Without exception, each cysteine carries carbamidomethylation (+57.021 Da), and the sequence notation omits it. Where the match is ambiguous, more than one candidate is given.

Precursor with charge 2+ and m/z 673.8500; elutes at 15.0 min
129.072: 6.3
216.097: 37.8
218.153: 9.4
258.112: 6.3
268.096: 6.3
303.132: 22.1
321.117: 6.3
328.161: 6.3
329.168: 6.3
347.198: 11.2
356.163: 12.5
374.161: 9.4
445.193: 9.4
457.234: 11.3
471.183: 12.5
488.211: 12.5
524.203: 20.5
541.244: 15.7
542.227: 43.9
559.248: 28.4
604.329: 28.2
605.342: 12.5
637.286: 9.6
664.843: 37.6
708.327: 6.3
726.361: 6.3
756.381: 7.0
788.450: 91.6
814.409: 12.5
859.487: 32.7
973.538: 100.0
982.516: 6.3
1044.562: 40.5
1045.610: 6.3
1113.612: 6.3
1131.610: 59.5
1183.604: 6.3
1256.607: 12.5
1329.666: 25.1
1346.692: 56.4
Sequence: TNSANAIAASVEAK (firm, 99%)
Chemical formula: C55H95N17O22
Calculated monoisotopic mass: 1345.6838 Da
Backbone bonds with an ion: 9 of 13
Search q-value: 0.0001
Measured neutral mass: 1345.685 Da
Order taken from the database: T1-N2, I7-A8, S10-V11, A13-K14
Marked peaks:
ion	m/z
b2	216.097
y2	218.153
b3	303.132
y3	347.198
b4-H2O	356.163
b4	374.161
b5-NH3	471.183
b5	488.211
b6-H2O	541.244
b6-NH3	542.227
b6	559.248
y6	604.329
parent-H2O^2	664.843
y8	788.450
b9	814.409
y9	859.487
y10	973.538
y11	1044.562
y12-H2O	1113.612
y12	1131.610
parent	1346.692

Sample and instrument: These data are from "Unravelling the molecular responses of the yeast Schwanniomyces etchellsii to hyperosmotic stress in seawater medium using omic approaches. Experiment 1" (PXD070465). Experimental condition: organism: Schwanniomyces etchellsii; strain: CECT 11406; material: yeast cells. Enzyme used for proteolysis: trypsin. Mass spectrometer: TripleTOF 6600+.